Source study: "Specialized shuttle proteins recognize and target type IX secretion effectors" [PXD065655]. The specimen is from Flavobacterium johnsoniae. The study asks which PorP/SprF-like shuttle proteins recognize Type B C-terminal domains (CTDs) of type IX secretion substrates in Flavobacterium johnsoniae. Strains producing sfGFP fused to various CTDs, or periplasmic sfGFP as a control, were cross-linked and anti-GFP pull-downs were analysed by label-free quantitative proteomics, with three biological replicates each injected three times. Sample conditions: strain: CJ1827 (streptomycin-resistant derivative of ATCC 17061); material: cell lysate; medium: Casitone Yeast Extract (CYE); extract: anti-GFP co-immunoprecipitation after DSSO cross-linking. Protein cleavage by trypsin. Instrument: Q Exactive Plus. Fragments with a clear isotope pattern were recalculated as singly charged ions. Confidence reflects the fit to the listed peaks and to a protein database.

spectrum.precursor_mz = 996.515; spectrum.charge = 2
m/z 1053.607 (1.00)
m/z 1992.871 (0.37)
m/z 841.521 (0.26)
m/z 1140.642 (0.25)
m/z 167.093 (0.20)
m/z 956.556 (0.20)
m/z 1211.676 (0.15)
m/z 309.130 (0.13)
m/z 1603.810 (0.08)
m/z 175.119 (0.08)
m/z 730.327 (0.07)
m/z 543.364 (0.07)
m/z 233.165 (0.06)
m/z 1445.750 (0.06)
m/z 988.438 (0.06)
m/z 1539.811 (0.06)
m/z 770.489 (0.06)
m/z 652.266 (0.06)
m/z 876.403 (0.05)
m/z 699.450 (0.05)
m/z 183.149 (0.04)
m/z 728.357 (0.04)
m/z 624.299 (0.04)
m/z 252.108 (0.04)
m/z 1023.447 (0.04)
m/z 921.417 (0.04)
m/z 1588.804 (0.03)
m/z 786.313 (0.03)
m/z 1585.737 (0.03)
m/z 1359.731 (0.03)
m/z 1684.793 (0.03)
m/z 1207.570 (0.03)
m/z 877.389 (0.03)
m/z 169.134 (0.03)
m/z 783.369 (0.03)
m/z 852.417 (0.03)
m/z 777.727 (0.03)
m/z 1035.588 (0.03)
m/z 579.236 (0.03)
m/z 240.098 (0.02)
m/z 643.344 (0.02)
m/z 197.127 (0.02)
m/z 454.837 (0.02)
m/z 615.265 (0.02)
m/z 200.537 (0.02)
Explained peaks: 175.119 (y1), 233.165 (a2), 543.364 (y5), 699.450 (y7), 770.489 (y8), 841.521 (y9), 921.417 (b9-H2O), 956.556 (y10), 1053.607 (y11), 1140.642 (y12), 1211.676 (y13), 1445.750 (y15), 1539.811 (y17-CH4SO), 1603.810 (y17)
Match: FLQGTSM(+15.99)ASPN(+0.98)AAGVAALIR (confidence 99%)
Molecular formula: C86H142N24O28S
Monoisotopic mass: 1991.0146 Da
Backbone bonds with an ion: 11 of 19